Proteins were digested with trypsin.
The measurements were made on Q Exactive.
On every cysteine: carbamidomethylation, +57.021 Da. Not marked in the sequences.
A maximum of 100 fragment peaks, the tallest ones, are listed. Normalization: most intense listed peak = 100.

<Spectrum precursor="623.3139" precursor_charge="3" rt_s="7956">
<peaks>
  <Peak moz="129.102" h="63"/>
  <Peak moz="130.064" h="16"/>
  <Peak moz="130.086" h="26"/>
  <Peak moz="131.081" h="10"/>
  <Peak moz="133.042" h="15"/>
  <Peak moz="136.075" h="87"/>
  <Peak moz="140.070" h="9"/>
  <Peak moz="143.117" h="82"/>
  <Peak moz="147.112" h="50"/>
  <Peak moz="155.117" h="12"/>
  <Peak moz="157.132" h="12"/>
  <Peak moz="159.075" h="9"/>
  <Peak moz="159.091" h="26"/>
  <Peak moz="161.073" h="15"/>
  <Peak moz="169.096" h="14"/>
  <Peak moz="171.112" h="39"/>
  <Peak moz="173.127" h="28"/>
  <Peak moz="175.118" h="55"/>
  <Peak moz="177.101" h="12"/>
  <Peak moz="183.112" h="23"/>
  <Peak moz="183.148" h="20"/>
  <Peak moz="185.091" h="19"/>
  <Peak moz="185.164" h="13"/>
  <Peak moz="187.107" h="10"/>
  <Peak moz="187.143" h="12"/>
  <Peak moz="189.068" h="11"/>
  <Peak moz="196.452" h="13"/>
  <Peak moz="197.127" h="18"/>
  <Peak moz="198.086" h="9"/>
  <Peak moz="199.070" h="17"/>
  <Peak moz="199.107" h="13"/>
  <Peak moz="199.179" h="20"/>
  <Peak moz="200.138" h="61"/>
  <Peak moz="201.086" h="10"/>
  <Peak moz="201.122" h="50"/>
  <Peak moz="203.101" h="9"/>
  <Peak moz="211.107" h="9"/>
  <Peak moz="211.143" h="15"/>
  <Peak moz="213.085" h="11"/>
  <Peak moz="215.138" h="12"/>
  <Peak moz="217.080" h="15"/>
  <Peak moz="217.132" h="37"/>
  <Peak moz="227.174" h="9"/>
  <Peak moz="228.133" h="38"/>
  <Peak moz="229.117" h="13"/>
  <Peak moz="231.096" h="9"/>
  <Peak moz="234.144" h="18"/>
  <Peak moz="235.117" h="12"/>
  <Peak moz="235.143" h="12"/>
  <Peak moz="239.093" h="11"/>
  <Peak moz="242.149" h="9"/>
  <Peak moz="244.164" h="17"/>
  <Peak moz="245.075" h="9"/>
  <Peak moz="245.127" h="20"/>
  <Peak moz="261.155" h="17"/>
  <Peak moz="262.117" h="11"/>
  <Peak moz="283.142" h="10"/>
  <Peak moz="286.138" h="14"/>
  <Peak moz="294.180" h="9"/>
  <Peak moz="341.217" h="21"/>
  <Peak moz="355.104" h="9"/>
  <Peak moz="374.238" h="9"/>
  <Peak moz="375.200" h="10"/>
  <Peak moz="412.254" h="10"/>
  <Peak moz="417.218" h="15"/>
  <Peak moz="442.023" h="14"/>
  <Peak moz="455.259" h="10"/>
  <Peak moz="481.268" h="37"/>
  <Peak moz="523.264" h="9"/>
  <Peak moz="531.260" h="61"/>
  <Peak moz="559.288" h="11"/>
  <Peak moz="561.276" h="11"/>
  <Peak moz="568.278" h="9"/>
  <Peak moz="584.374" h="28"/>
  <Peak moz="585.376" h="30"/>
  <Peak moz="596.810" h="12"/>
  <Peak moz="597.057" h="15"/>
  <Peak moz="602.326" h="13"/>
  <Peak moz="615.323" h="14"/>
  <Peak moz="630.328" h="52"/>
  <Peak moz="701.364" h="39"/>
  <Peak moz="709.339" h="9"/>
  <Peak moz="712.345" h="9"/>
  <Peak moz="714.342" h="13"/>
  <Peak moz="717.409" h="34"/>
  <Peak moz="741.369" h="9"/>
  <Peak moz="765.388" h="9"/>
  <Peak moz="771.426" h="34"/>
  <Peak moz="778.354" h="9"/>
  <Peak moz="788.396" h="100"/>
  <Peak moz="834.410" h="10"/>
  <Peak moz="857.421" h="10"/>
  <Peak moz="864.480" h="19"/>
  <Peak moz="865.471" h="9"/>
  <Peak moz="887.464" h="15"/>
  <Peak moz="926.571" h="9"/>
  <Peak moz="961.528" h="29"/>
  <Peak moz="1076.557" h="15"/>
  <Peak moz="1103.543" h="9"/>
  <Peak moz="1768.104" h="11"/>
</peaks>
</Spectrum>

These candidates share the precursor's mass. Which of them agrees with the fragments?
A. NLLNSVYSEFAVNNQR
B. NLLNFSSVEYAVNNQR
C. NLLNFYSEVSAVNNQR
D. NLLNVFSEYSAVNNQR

Answer: C

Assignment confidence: 99%
Interpreted peaks: 175.118 -> y1 | 417.218 -> y3 | 531.260 -> y4 | 630.328 -> y5 | 701.364 -> y6 | 788.396 -> y7 | 887.464 -> y8 | 1103.543 -> y10 | 228.133 -> b2 | 341.217 -> b3 | 455.259 -> b4 | 602.326 -> b5 | 765.388 -> b6 | 211.107 -> b2-NH3 | 834.410 -> b7-H2O | 200.138 -> a2 | 375.200 -> int LNF | 136.075 -> Imm-Y